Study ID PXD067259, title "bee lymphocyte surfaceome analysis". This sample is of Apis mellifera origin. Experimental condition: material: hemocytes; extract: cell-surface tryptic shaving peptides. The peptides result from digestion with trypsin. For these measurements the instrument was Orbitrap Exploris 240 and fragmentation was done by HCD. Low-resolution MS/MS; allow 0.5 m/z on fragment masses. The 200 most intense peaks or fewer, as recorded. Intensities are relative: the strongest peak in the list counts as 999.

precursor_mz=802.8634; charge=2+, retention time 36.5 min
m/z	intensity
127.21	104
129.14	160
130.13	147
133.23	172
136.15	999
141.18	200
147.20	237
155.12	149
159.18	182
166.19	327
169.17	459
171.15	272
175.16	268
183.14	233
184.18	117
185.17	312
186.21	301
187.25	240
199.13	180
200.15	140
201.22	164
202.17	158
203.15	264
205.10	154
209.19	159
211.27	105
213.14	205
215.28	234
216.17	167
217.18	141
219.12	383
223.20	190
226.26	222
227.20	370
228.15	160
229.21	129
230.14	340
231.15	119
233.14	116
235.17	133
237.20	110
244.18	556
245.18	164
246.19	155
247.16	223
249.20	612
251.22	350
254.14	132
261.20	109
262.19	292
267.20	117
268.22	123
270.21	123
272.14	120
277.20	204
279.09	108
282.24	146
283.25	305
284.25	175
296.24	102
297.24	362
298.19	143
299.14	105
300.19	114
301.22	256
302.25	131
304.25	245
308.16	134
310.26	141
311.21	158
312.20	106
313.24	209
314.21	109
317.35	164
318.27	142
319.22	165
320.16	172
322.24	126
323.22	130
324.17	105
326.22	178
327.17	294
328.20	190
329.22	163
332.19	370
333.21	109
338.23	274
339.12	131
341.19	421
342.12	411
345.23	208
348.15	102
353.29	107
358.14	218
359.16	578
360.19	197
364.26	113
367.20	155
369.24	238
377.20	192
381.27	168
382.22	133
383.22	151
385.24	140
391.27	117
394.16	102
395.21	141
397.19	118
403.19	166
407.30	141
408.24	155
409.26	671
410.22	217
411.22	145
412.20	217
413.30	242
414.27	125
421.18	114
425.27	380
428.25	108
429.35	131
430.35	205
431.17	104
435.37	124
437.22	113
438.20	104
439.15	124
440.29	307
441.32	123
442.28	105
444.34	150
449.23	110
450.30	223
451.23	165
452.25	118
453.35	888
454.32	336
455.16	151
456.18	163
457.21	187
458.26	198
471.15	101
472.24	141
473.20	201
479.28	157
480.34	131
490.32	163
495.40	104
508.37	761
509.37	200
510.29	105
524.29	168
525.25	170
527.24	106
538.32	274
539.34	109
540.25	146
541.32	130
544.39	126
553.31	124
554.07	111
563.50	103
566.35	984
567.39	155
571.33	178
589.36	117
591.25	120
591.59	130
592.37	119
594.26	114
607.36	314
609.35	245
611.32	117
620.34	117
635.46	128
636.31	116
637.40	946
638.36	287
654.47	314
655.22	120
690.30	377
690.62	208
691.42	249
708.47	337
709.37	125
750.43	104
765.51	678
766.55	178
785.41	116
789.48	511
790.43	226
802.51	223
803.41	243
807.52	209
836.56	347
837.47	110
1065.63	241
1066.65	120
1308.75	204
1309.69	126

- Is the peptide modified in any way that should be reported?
  No modifications to list.

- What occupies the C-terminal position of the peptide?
  F, that is, phenylalanine.

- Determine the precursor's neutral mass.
  Neutral mass: 1603.712 Da; formula: (m/z − 1.00728) × 2.

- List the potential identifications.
  1. AMIHLAQANDQDMF	secure, 99%

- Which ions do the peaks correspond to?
  166.19 y1
175.16 a2
185.17 b2-H2O
203.15 b2
297.24 y2
412.20 y3
453.35 b4
454.32 b4 M+1
540.25 y4
566.35 b5
567.39 b5 M+1
637.40 b6
638.36 b6 M+1
765.51 b7
766.55 b7 M+1
836.56 b8
837.47 b8 M+1
1065.63 b10
1066.65 b10 M+1
1308.75 b12
1309.69 b12 M+1

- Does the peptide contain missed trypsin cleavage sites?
  Missed cleavages: none.

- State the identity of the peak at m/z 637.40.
  m/z 637.40 is identified as b6, representing the first 6 residues (AMIHLA), charge 1+.